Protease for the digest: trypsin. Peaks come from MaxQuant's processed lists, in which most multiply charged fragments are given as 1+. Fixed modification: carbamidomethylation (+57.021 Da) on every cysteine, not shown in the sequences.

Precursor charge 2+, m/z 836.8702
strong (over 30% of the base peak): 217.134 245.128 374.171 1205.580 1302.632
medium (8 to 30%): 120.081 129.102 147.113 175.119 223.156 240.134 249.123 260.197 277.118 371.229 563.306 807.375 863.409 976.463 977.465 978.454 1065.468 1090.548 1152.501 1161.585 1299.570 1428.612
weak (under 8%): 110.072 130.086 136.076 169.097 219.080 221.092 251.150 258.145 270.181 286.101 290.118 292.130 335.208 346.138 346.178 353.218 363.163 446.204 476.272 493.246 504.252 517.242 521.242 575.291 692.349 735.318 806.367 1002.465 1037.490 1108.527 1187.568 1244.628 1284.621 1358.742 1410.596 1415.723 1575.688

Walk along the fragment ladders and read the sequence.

The precursor is at m/z 836.8702, its charge is 2+, and its neutral mass is 1671.726 Da.

The y series is read from the C-terminus and starts from water plus a proton (19.018):
y1 147.113: +128.095 = K
y2 260.197: +113.084 = L/I
y4 476.272: +216.075 = maybe D + T, or E + S; order not shown
y5 563.306: +87.034 = S
y6 692.349: +129.043 = E
y8 863.409: +171.060 = maybe G + N; order not shown
y10 1065.468: +202.059 = maybe A + M, or D + S; order not shown
y11 1152.501: +87.033 = S
y12 1299.570: +147.069 = F
y13 1428.612: +129.042 = E
y14 1575.688: +147.076 = F
Step from the final y ion to the whole peptide (MH+): 97.05 = P

b ions read from the N-terminal end; the starting point is a proton (1.007):
b2 245.128: +244.121 = maybe F + P, or L/I + M; order not shown
b3 374.171: +129.043 = E
b4 521.242: +147.071 = F

Together the steps give PFEFS<gap 202.059><gap 171.060>ES<gap 216.075>LK, with each open stretch written as its mass. Read L as L or I.

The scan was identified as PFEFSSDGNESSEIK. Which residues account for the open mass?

202.059 = SD (calculated 202.059)
171.060 = GN (calculated 171.064)
216.075 = SE (calculated 216.075)
Peptide mass: 1671.726 Da (calculated).

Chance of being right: 99%
Fragment ions:
217.13 → a2
245.13 → b2
374.17 → b3
1152.50 → y11
120.08 → F immonium
371.23 → y3-H2O
129.10 → y1-H2O
863.41 → y8
1299.57 → y12
277.12 → internal FE
1428.61 → y13
1065.47 → y10
147.11 → y1
563.31 → y5
260.20 → y2
249.12 → internal FE-CO
130.09 → y1-NH3
476.27 → y4
521.24 → b4
1575.69 → y14
493.25 → a4
692.35 → y6
346.18 → a3
1410.60 → y13-H2O